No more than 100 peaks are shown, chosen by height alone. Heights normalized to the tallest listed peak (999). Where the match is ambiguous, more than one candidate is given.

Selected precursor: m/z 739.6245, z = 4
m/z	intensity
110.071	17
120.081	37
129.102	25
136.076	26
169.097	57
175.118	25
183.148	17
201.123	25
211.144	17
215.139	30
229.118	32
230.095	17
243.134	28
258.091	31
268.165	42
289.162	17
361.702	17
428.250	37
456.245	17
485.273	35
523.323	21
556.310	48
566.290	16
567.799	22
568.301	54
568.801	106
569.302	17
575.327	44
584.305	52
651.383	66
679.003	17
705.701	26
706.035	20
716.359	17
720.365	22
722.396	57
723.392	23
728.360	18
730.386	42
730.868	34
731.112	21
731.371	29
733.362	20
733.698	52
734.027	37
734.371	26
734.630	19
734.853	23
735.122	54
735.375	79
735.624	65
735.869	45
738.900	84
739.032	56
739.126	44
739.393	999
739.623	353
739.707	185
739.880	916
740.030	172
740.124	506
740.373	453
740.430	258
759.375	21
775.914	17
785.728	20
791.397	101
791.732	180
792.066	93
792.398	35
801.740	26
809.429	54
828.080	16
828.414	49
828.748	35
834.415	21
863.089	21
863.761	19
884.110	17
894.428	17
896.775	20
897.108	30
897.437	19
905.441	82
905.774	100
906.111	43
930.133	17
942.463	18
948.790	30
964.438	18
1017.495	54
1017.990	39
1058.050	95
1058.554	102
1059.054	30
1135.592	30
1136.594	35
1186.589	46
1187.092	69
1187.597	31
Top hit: PAVTSQPC[+57.0215]PSAATHSLGLGSNLSFGSGAKR
Est. probability: 99%
Chemical formula: C125H203N39O42S
Precursor mass error: +0.7 ppm
Matched intensity: 54%
Explained peaks:
110.071: imm H
120.081: imm F
169.097: b(2)
175.118: y(1)
268.165: b(3)
361.702: y(7)++
428.250: a(5)
456.245: b(5)
556.310: a(6)
566.290: b(6)-H2O
575.327: y(6)
584.305: b(6)
705.701: y(22)+++
706.035: y(22)+++ M+1
722.396: y(7)
735.122: precursor-H2O++++
735.375: precursor-NH3++++
735.624: precursor-NH3++++ M+1
735.869: precursor-NH3++++ M+2
739.623: precursor++++
739.880: precursor++++ M+1
740.124: precursor++++ M+2
740.373: precursor++++ M+3
775.914: y(16)++
791.397: y(24)+++
791.732: y(24)+++ M+1
792.066: y(24)+++ M+2
792.398: y(24)+++ M+3
809.429: y(8)
863.089: y(26)+++
896.775: y(27)+++
897.108: y(27)+++ M+1
897.437: y(27)+++ M+2
1017.495: b(21)++
1017.990: b(21)++ M+1
1058.050: y(22)++
1058.554: y(22)++ M+1
1059.054: y(22)++ M+2
1186.589: y(24)++
1187.092: y(24)++ M+1
1187.597: y(24)++ M+2

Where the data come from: Sample details: run type: standard. Spectra were acquired by HCD fragmentation. These are synthetic peptides, not a digest.